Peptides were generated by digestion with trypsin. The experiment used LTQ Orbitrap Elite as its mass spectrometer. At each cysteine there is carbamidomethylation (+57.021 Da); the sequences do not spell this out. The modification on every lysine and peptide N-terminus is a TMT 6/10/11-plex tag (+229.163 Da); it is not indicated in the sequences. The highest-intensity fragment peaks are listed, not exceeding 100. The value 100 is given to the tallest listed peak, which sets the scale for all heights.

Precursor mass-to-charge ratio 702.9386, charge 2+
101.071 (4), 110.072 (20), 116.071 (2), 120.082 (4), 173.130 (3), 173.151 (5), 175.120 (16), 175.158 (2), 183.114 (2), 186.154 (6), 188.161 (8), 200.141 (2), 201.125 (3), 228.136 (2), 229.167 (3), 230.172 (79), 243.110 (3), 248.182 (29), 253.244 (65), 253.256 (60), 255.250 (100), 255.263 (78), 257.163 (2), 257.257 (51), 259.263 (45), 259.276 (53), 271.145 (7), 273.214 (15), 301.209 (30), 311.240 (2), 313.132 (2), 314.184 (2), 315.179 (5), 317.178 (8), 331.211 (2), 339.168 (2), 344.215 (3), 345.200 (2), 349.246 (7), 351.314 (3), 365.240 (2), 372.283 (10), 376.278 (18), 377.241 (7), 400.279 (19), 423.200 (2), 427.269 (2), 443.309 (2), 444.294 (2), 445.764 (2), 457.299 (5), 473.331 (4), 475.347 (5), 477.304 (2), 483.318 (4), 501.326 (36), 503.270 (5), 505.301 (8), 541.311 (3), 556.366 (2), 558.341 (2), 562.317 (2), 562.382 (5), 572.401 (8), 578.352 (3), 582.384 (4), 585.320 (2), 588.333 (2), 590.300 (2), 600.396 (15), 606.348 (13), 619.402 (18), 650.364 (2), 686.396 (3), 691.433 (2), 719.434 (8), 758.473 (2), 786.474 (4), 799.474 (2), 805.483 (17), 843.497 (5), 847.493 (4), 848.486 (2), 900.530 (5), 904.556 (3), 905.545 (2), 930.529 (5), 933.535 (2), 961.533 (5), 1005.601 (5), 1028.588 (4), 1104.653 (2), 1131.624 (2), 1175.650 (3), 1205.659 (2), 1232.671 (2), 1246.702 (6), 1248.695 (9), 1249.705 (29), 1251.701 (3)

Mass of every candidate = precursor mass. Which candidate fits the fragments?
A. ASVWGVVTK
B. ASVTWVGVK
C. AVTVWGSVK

C; AVTVWGSVK. Matched b and y fragment ions: 3 for A, 5 for B and 14 for C.

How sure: 0.99
Assigned peaks:
tag ion 230.172
a1 273.214
b1 301.209
a2 372.283
y1 376.278
b2 400.279
a3 473.331
y2 475.347
b3-H2O 483.318
b3 501.326
y3 562.382
a4 572.401
b4-H2O 582.384
b4 600.396
y4 619.402
b5 786.474
y5 805.483
b6 843.497
y6 904.556
b7 930.529
y7 1005.601
Further peaks fit a co-eluting peptide: FQTIQNLGVR (2+), giving y1 175.120, y3 331.211, y4 444.294, b2 505.301, y5 558.341, b3 606.348, y6 686.396, b4 719.434, b5 847.493, y8 900.530, b6 961.533, y9 1028.588